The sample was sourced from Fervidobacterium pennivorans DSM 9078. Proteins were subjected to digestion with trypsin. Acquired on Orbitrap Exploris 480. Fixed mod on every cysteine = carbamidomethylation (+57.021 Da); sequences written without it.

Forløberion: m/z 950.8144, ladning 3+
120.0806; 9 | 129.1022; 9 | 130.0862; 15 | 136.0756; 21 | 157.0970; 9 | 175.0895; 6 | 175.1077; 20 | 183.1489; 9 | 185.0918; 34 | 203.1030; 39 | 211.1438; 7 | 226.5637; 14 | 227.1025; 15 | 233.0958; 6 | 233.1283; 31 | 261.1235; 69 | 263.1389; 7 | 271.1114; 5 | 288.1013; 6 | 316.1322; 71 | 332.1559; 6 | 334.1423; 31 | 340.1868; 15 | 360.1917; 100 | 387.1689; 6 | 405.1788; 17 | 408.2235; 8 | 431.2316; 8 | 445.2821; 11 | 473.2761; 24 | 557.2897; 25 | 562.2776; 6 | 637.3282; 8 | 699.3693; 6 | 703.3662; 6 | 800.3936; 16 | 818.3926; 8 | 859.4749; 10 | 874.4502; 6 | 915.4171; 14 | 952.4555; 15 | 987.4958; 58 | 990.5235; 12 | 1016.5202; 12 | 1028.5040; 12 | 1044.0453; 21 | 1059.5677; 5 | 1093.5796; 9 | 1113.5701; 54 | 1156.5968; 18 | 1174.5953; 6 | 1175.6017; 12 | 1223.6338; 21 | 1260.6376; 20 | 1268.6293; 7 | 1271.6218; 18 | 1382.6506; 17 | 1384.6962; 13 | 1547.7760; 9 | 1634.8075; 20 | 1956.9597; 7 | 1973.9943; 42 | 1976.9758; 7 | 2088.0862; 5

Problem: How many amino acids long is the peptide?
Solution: It has 24 residues.

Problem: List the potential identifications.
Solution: TTMAPYVLPEISYIDKLDYTQNFK (0.99)

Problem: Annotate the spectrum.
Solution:
408.2235,y3
637.3282,y5
800.3936,y6
915.4171,y7
1028.5040,y8
1156.5968,y9
1271.6218,y10
1384.6962,y11
1547.7760,y12
1634.8075,y13
874.4502,y14^2
1973.9943,y16
987.4958,y16^2
1044.0453,y17^2
1093.5796,y18^2
1223.6338,y20^2
203.1030,b2
334.1423,b3
405.1788,b4
129.1022,y1-18
130.0862,y1-17
1956.9597,y16-17
185.0918,b2-18
316.1322,b3-18
387.1689,b4-18
175.1077,a2
183.1489,internal LP-28
211.1438,internal LP
227.1025,internal PE
233.0958,internal TM
233.1283,internal PY-28
261.1235,internal PY
263.1389,internal YV
340.1868,internal LPE
360.1917,internal PYV
431.2316,internal APYV
473.2761,internal PYVL
699.3693,internal PYVLPE
703.3662,internal PEISYI
120.0806,immonium F
136.0756,immonium Y
Looks chimeric with: HPINLGNIMYDNPIFPPCTAEAVLR (3+, m/z 951.48): b8 859.4749, b9 990.5235, y9 1016.5202, y10 1113.5701, y11 1260.6376, b12 1382.6506